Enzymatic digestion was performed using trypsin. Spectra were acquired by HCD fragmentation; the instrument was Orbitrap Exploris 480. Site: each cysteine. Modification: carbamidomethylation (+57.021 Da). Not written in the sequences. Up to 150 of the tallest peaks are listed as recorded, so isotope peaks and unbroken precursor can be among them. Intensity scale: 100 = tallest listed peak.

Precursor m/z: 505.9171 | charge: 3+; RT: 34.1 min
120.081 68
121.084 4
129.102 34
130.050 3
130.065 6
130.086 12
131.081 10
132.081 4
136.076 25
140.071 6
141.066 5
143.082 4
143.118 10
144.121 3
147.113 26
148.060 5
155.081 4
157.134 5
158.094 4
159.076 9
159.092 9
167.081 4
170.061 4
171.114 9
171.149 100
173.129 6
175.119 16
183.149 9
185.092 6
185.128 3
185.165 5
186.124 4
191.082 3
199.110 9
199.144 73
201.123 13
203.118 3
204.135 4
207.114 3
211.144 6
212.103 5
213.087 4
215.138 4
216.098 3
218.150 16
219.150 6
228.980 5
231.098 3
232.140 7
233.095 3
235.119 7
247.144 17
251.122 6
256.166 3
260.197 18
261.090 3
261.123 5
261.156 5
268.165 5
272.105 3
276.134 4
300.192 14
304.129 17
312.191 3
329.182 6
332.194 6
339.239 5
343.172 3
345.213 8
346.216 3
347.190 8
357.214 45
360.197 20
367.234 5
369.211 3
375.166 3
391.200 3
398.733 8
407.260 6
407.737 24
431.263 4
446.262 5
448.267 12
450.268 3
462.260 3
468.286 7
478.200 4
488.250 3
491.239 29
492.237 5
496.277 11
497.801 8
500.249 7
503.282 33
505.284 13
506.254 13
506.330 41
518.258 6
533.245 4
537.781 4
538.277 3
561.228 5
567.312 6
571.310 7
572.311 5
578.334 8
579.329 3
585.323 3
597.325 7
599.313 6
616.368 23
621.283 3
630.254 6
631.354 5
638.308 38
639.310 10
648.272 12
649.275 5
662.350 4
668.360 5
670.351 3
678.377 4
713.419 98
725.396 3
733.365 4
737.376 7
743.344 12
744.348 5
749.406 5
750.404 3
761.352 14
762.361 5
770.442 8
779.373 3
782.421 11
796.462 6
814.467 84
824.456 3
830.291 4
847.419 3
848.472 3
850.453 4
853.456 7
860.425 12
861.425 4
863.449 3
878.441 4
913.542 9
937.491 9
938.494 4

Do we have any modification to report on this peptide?
None to report.

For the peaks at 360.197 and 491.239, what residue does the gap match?
The two peaks differ by 131.042; this matches methionine (M), residue mass 131.040.

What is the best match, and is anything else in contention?
ETNPHSLVFMQGR - 0.99

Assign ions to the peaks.
mz,ion
120.081,immonium F
121.084,immonium F M+1
158.094,y1-NH3
175.119,y1
213.087,b2-H2O
231.098,b2
232.140,y2
343.172,y3-NH3
360.197,y3
491.239,y4
537.781,y9(2+)
621.283,y5-NH3
638.308,y5
639.310,y5 M+1
648.272,b6-H2O
649.275,b6-H2O M+1
737.376,y6
761.352,b7-H2O
762.361,b7-H2O M+1
779.373,b7
850.453,y7
860.425,b8-H2O
861.425,b8-H2O M+1
878.441,b8
937.491,y8
938.494,y8 M+1
Another precursor seems to contribute: ASAGFFVANK (2+), giving y1 147.113, b2 159.076, y2 261.156, y3 332.194, y4 431.263, y5 578.334, y6 725.396, y7 782.421, y8 853.456